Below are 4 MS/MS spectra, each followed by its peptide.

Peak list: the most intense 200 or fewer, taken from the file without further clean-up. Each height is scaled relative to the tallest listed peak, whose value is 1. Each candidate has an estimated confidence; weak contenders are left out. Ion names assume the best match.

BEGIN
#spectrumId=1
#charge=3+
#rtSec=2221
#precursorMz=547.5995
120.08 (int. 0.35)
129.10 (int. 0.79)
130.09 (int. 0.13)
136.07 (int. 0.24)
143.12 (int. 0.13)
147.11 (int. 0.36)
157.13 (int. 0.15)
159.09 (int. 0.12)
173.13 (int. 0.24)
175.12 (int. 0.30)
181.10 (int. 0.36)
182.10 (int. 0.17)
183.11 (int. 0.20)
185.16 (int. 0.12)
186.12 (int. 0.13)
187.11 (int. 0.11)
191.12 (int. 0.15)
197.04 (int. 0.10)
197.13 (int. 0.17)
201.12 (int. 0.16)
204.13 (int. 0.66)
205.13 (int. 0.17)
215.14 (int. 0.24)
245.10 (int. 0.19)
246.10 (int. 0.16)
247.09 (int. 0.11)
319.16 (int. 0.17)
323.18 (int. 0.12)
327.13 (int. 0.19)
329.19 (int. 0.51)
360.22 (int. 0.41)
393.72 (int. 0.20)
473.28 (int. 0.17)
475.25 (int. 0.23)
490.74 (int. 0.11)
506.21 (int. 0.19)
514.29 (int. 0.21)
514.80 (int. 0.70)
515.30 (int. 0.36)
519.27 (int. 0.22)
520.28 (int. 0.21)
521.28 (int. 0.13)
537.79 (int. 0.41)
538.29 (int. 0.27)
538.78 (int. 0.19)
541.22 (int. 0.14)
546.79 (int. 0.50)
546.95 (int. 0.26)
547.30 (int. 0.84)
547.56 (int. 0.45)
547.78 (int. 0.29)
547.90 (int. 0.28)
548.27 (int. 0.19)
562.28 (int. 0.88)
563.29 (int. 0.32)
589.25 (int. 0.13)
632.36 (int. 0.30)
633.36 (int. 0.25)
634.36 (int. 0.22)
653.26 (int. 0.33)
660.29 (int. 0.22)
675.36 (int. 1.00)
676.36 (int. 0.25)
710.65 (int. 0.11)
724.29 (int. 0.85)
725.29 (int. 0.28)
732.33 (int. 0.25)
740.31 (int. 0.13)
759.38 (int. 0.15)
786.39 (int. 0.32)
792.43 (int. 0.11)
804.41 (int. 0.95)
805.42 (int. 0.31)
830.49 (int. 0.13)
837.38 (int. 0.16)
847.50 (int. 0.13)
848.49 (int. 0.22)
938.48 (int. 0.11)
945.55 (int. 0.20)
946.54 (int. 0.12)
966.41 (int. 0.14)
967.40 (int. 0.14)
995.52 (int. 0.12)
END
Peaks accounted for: 147.11 is y(1) +K; 360.22 is y(4) +GGV; 475.25 is y(5) +D; 562.28 is y(6) +S; 675.36 is y(7) +L; 804.41 is y(8) +E; 653.26 is b(5); 327.13 is b(5) 2+; 724.29 is b(6) +A; 837.38 is b(7) +L; 966.41 is b(8) +E; 129.10 is y(1)-H2O; 130.09 is y(1)-NH3; 786.39 is y(8)-H2O; 660.29 is b(6)-CH4SO; 120.08 is Imm-F; 563.29 is y(6) 13C; 676.36 is y(7) 13C; 725.29 is b(6) 13C
Top hit: DKDFM(ox)ALELSDGGVK (probable)

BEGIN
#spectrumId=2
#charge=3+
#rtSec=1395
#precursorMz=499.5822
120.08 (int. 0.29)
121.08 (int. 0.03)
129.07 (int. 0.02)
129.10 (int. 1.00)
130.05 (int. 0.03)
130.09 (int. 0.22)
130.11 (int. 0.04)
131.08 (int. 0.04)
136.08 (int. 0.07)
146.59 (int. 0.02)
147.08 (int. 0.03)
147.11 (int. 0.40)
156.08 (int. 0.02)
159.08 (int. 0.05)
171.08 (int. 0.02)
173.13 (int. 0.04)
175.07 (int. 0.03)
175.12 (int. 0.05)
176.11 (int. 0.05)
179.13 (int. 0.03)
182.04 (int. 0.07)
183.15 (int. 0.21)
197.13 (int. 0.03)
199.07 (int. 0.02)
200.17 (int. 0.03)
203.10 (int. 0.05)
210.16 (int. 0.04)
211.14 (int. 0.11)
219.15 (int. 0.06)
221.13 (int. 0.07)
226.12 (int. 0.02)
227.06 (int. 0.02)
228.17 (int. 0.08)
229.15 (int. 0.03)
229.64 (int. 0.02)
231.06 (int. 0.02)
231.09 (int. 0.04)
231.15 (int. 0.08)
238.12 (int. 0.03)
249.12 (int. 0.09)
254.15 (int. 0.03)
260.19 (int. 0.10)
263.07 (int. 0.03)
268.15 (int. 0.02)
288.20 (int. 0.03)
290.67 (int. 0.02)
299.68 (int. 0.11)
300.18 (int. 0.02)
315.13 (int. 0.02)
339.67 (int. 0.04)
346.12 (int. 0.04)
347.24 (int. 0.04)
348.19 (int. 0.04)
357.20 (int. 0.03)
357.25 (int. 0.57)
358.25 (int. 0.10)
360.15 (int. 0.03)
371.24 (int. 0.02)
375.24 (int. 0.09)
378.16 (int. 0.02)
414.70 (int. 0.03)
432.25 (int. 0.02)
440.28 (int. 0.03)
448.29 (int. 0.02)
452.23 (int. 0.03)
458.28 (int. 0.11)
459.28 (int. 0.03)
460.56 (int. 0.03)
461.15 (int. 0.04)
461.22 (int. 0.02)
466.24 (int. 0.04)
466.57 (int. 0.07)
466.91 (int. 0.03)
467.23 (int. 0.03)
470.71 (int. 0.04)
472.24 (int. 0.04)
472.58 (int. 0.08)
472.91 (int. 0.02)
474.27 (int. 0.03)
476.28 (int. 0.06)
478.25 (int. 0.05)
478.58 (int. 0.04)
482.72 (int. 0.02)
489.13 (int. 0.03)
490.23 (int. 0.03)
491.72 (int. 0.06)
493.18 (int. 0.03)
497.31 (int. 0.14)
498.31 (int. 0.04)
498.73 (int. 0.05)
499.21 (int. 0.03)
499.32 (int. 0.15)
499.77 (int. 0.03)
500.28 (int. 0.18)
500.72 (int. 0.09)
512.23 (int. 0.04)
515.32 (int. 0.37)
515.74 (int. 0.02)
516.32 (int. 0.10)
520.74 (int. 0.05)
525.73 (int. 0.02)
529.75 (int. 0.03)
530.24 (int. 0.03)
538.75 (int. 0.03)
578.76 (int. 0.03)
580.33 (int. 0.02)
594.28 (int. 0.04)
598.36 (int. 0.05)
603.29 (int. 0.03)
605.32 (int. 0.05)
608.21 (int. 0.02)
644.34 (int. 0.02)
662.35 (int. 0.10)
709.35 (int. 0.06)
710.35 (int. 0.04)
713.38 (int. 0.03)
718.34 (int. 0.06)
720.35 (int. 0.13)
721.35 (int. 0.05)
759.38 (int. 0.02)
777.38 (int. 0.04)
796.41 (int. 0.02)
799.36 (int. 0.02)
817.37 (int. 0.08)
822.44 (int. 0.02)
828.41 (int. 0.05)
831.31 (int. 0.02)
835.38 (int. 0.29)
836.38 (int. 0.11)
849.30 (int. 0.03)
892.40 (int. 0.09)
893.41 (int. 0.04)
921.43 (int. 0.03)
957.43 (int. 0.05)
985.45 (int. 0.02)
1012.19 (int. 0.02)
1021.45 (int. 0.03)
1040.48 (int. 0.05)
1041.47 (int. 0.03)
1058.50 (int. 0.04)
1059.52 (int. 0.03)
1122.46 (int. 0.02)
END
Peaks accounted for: 147.11 is y(1) +K; 260.19 is y(2) +L; 357.25 is y(3) +P; 179.13 is y(3) 2+; 515.32 is y(5) +GT; 662.35 is y(6) +M(ox); 777.38 is y(7) +D; 892.40 is y(8) +D; 1021.45 is y(9) +E; 228.17 is b(2) +KV; 375.24 is b(3) +F; 476.28 is b(4) +T; 605.32 is b(5) +E; 720.35 is b(6) +D; 835.38 is b(7) +D; 491.72 is b(8) 2+ +M(ox); 129.10 is y(1)-H2O; 130.09 is y(1)-NH3; 497.31 is y(5)-H2O; 644.34 is y(6)-H2O; 713.38 is y(7)-CH4SO; 759.38 is y(7)-H2O; 828.41 is y(8)-CH4SO; 1058.50 is y(10)-CH4SO; 210.16 is b(2)-H2O; 211.14 is b(2)-NH3; 458.28 is b(4)-H2O; 229.64 is b(4)-H2O 2+; 817.37 is b(7)-H2O; 1122.46 is b(10)-H2O; 200.17 is a(2); 347.24 is a(3); 448.29 is a(4); 478.25 is p-CH4SO 3+; 131.08 is int GT-CO; 159.08 is int GT; 203.10 is int TE-CO; 221.13 is int FT-CO; 231.09 is int TE; 249.12 is int FT; 263.07 is int DM(ox); 346.12 is int TED; 348.19 is int VFT; 461.15 is int TEDD; 120.08 is Imm-F; 121.08 is Imm-F 13C; 130.11 is y(1)-H2O 13C; 358.25 is y(3) 13C; 478.58 is p-CH4SO 3+ 13C; 498.31 is y(5)-H2O 13C; 516.32 is y(5) 13C; 721.35 is b(6) 13C; 836.38 is b(7) 13C; 893.41 is y(8) 13C
Top hit: KVFTEDDM(ox)GTPLK (confident)
Protein match: UBX domain-containing protein 1 (ubxn-1, Q9TXH9)

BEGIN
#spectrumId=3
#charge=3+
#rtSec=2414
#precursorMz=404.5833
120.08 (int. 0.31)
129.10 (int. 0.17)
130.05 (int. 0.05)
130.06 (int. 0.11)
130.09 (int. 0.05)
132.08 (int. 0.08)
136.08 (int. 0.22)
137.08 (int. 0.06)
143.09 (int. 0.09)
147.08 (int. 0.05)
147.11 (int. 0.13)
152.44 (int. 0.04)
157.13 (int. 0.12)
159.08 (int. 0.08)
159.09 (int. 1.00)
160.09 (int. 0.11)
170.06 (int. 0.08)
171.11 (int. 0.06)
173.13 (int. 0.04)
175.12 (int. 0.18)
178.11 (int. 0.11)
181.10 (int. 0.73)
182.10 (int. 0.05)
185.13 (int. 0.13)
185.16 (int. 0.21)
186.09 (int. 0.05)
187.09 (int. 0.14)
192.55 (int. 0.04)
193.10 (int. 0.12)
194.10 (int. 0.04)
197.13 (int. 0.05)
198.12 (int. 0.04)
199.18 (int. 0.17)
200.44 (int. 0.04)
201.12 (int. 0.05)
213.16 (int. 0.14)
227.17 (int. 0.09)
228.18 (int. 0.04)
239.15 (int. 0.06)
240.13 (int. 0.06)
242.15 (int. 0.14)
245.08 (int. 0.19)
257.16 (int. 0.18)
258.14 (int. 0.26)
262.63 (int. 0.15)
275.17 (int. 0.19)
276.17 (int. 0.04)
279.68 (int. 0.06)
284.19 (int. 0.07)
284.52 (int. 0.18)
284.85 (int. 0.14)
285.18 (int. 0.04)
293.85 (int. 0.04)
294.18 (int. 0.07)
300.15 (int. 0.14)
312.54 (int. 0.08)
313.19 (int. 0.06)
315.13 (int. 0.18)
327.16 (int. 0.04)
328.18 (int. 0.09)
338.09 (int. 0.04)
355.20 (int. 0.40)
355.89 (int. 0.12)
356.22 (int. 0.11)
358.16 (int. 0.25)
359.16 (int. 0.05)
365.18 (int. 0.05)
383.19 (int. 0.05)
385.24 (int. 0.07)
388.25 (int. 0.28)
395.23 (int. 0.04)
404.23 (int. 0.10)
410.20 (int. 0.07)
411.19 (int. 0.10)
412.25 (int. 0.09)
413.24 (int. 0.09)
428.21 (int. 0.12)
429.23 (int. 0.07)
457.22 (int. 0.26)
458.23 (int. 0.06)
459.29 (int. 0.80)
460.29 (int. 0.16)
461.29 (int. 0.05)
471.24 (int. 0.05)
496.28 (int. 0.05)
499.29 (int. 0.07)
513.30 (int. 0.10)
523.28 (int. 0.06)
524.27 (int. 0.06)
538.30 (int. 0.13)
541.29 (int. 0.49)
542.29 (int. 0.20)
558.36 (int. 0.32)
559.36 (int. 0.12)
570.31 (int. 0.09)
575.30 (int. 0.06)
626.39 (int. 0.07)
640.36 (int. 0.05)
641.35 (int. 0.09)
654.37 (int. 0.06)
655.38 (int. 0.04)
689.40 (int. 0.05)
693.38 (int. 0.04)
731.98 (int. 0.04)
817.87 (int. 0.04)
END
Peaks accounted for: 147.11 is y(1) +K; 275.17 is y(2) +Q; 388.25 is y(3) +L; 459.29 is y(4) +A; 558.36 is y(5) +V; 279.68 is y(5) 2+; 227.17 is b(2) +LL; 412.25 is b(4) +QG; 541.29 is b(5) +E; 654.37 is b(6) +I; 129.10 is y(1)-H2O; 130.09 is y(1)-NH3; 257.16 is y(2)-H2O; 258.14 is y(2)-NH3; 395.23 is b(4)-NH3; 523.28 is b(5)-H2O; 524.27 is b(5)-NH3; 199.18 is a(2); 513.30 is a(5); 626.39 is a(6); 300.15 is int GEI; 313.19 is int ALQ; 315.13 is int QGE; 413.24 is int EIVA; 428.21 is int LQGE; 276.17 is y(2) 13C; 460.29 is y(4) 13C; 542.29 is b(5) 13C; 559.36 is y(5) 13C; 655.38 is b(6) 13C
Top hit: LLQGEIVALQK (confident)

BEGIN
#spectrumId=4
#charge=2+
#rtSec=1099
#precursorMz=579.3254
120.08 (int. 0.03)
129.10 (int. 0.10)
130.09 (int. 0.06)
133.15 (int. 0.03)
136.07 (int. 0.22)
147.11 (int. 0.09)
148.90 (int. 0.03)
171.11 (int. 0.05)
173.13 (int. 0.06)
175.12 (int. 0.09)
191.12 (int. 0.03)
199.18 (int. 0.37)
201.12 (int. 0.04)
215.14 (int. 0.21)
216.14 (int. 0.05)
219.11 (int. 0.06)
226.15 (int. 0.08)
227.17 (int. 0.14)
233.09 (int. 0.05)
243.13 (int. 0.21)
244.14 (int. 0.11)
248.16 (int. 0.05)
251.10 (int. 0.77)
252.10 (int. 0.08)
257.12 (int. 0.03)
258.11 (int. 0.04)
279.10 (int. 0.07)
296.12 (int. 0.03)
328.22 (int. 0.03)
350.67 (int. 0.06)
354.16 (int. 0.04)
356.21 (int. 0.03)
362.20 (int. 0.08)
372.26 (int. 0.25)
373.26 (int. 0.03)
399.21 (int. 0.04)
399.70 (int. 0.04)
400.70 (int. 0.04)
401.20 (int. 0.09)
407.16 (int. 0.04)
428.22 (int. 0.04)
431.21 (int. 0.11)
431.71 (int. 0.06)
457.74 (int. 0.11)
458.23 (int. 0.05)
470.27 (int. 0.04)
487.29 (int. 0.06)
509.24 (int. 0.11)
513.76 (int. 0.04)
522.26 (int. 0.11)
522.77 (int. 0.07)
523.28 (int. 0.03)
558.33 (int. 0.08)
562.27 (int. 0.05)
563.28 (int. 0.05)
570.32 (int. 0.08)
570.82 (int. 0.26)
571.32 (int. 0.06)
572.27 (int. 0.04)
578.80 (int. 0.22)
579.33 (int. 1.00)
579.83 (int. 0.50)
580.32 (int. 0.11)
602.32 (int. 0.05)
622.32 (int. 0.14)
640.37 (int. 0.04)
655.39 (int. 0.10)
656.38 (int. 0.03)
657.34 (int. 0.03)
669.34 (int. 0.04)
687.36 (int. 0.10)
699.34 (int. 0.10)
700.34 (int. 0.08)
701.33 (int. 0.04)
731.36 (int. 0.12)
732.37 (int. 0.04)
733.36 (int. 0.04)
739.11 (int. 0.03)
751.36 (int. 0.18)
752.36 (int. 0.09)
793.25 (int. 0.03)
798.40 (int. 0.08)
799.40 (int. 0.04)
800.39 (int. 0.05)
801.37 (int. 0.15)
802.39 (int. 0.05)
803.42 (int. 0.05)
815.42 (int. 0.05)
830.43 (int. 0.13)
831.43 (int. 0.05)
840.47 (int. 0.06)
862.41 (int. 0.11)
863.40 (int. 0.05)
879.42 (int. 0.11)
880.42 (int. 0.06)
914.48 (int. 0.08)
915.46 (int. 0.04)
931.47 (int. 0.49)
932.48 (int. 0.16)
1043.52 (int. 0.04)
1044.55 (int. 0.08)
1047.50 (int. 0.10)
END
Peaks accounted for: 147.11 is y(1) +K; 372.26 is y(3) +PK; 487.29 is y(4) +D; 602.32 is y(5) +D; 731.36 is y(6) +E; 830.43 is y(7) +V; 931.47 is y(8) +T; 1044.55 is y(9) +L; 227.17 is b(2) +IL; 328.22 is b(3) +T; 129.10 is y(1)-H2O; 130.09 is y(1)-NH3; 199.18 is a(2); 570.32 is p-H2O 2+; 570.82 is p-NH3 2+; 373.26 is y(3) 13C; 571.32 is p-NH3 2+ 13C; 732.37 is y(6) 13C; 831.43 is y(7) 13C; 932.48 is y(8) 13C
Top hit: ILTVEDDPKK (confident)
Protein match: Transcriptional regulator ATRX homolog (xnp-1, Q9U7E0)

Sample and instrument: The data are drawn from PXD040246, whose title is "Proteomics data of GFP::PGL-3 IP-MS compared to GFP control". Origin (species): Caenorhabditis elegans. Recorded for this sample: material: embryos; treatment: heat stress (26 °C); extract: GFP-Trap immunoprecipitation. Digested with trypsin. The peptide ions were fragmented by HCD; the mass spectrometer was Orbitrap Exploris 480.